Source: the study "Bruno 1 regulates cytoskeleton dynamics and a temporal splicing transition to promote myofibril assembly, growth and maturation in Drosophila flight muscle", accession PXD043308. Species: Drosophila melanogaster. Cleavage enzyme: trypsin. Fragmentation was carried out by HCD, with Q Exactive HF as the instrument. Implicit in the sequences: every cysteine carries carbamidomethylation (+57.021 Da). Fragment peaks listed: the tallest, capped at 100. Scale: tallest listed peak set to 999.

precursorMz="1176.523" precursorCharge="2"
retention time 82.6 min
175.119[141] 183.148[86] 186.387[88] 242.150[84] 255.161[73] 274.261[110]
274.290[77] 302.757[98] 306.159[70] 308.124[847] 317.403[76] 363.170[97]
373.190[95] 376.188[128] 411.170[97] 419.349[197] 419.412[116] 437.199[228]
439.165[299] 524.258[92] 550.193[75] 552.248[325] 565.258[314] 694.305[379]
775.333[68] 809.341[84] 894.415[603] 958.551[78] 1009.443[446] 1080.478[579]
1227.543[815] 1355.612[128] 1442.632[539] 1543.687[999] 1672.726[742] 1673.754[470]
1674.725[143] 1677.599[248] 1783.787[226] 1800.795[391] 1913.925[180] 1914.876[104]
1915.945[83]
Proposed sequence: SGYMLQETSQFADSIEQMMR
Estimated confidence: 99%
Modified residues: none
Molecular formula: C98H154N26O35S3
Calculated monoisotopic mass: 2351.0232 Da
Bond coverage: 16 of 19
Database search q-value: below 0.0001
Taxon: Drosophila melanogaster
Precursor neutral mass: 2351.031 Da
Annotation: y1 (175.119), int. LQ (242.150), y2 (306.159), b3 (308.124), int. MLQ (373.190), a4 (411.170), y3 (437.199), b4 (439.165), b5 (552.248), y4 (565.258), y5 (694.305), b7 (809.341), y7 (894.415), y8 (1009.443), y9 (1080.478), y10 (1227.543), y11 (1355.612), y12 (1442.632), y13 (1543.687), y14 (1672.726), y15 (1800.795)